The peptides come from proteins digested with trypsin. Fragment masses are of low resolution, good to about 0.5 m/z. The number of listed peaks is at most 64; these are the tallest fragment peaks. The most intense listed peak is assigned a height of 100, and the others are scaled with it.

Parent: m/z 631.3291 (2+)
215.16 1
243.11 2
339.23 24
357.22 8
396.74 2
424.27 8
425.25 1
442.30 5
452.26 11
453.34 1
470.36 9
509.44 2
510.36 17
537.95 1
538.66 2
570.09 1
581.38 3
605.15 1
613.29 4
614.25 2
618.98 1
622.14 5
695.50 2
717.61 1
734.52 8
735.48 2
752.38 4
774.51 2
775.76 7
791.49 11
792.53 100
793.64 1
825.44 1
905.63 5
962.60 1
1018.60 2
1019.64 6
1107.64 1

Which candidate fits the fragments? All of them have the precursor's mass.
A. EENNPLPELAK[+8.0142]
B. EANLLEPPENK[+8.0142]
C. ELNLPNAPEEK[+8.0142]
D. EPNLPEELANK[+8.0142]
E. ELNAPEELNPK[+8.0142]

C
Looking at matched b and y ions, we get 3 for A, 1 for B, 13 for C, 2 for D and 7 for E.

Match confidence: confident
Peak identities: y4 510.36, y5 +A 581.38, y7 +PN 792.53, y8 +L 905.63, y9 +N 1019.64, b3 +ELN 357.22, b4 +L 470.36, b7 +PNA 752.38, b10 +PEE 1107.64, y7-H2O 774.51, b3-H2O 339.23, b4-H2O 452.26, b7-H2O 734.52, a4 442.30, y7 iso1 793.64